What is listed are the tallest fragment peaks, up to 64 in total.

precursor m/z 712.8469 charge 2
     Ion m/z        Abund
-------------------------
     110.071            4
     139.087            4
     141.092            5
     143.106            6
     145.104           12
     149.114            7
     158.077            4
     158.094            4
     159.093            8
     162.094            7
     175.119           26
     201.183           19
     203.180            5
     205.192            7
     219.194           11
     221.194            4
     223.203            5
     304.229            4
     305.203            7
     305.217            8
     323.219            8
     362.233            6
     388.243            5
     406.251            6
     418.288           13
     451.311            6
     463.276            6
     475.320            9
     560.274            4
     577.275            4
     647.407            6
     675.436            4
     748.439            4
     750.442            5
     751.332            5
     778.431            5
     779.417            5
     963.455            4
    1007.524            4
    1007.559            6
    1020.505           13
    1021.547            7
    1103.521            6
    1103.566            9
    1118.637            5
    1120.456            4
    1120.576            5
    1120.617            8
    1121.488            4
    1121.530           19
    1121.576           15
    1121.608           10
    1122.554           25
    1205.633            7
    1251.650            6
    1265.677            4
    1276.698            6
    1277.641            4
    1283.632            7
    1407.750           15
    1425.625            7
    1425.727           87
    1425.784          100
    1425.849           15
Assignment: [iTRAQ8plex]-GWSEELDER
Chance of being right: 90%
Modifications: an iTRAQ 8-plex tag on the N-terminus
Formula: C54[13C]7H93N16[15N]O22
Calculated mass: 1423.6886 Da
Error: -6.6 ppm
Matched intensity: 10%
Bond coverage: 3 of 8
Protein match: Rho GTPase activating protein 12 (ARHGAP12, A0ABI7Z8C5)
Protein positions: 340-348
Taxon: Felis catus
Labelled peaks:
175.119 → y1
1121.530 → b7
159.093 → immonium W
362.233 → b1
1103.521 → b7-18
158.094 → y1-17
Probable second peptide in the scan: [iTRAQ8plex]-TGLVSSTWDR, 2+, precursor 713.38. Ions: y4 577.275, b4 675.436, y6 751.332, y9 1020.505, b9 1251.650

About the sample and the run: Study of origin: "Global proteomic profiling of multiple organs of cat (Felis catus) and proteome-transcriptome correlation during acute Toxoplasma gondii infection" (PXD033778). Species of origin: Felis catus. Recorded for this sample: time: 7 days post-infection. The sample was digested using trypsin. The peptides were measured on TripleTOF 5600.